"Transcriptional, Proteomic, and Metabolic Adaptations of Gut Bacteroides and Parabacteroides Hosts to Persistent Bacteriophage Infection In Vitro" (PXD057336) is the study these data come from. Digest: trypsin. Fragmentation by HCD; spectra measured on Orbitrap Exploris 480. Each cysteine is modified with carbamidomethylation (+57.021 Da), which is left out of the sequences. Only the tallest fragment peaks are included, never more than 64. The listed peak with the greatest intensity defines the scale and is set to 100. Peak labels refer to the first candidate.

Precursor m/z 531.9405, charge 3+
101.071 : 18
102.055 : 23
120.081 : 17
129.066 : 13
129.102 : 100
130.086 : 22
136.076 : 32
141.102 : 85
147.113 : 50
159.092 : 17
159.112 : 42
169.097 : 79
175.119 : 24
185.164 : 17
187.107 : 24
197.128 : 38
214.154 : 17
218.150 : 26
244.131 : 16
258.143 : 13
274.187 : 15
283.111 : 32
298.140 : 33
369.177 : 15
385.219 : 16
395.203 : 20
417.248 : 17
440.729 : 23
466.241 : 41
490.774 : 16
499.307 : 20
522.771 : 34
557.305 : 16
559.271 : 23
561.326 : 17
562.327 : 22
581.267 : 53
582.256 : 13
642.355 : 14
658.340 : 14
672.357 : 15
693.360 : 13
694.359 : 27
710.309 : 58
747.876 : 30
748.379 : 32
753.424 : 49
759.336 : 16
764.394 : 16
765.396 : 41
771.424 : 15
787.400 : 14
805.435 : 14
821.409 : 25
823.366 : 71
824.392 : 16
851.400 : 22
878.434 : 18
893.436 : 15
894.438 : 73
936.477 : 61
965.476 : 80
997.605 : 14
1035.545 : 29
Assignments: 175.119 = y1+ +R; 395.203 = y3+ +GY; 466.241 = y4+ +A; 581.267 = y5+ +D; 710.309 = y6+ +E; 936.477 = y8+ +LI; 1035.545 = y9+ +V; 747.876 = y13++; 187.107 = b2+ +VS; 559.271 = b5+ +EDK; 658.340 = b6+ +V; 771.424 = b7+ +L; 169.097 = b2-H2O+; 298.140 = b3-H2O+; 159.112 = a2+; 102.055 = imm. E; 136.076 = imm. Y; 748.379 = y13++ isotope
Possible peptides:
1) VSEDKVLIEDAGYR (almost certain)
Modified residues: none; Calculated monoisotopic mass: 1592.8046 Da; Error: -3.1 ppm; Protein match: Multifunctional fusion protein (bioA, A0A415N1S5); Location: 305-318; Species: Bacteroides intestinalis; Observed mass: 1592.800 Da